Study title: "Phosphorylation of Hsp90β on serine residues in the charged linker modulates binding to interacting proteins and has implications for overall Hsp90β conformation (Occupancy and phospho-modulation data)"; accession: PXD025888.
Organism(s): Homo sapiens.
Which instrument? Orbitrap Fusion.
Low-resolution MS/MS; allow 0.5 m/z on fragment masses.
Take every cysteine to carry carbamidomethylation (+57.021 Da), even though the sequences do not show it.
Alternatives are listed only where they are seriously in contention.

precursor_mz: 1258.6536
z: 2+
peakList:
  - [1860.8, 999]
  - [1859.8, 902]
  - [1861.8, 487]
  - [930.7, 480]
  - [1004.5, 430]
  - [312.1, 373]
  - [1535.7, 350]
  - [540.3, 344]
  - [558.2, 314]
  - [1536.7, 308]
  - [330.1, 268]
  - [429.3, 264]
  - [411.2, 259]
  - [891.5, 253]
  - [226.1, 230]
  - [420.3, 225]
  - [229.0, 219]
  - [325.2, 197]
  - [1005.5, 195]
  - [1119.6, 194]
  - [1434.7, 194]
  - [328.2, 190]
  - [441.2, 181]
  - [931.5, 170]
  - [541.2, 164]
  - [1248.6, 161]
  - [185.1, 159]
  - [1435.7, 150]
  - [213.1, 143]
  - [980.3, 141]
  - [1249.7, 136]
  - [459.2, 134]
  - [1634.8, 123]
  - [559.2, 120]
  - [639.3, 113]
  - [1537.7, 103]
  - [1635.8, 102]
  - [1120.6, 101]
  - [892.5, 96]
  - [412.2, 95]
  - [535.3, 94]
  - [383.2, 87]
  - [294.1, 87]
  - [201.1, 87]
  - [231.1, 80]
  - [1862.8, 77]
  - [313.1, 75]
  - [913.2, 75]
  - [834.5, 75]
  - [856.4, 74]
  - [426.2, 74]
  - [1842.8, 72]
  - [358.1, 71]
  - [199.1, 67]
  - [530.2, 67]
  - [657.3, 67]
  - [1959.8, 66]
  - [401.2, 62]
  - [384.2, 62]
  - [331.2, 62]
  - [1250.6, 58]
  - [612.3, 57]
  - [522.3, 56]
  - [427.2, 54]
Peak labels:
y(1): 185.1
y(3): 420.3
y(4): 535.3
y(7): 834.5
y(8): 891.5
y(9): 1004.5
y(10): 1119.6
y(11): 1248.6
y(12): 1434.7
y(13): 1535.7
y(14): 1634.8
y(16): 1859.8
y(16)++: 930.7
y(17)++: 980.3
b(2): 231.1
b(3): 330.1
b(4): 429.3
b(5): 558.2
b(6): 657.3
y(16)-NH3: 1842.8
b(2)-H2O: 213.1
b(3)-H2O: 312.1
b(4)-H2O: 411.2
b(5)-H2O: 540.3
b(6)-H2O: 639.3
a(4): 401.2
a(5): 530.2
b(4)-H2O M+1: 412.2
b(5)-H2O M+1: 541.2
b(5) M+1: 559.2
y(8) M+1: 892.5
y(9) M+1: 1005.5
y(10) M+1: 1120.6
y(12) M+1: 1435.7
y(13) M+1: 1536.7
y(14) M+1: 1635.8
y(16) M+1: 1860.8
Plausible peptides:
1) ETVVEVPQVTWEDIGGLEDVK(+8.01)R(+10.01): 99%
Mods: a heavy SILAC label on K21 and a heavy SILAC label on R22
Backbone bonds with an ion: 16 of 21
Source protein: Transitional endoplasmic reticulum ATPase (VCP, P55072)
Neutral mass: 2515.293 Da
Order not shown by the fragments: E1-T2, P7-Q8, G16-E18, V20-K21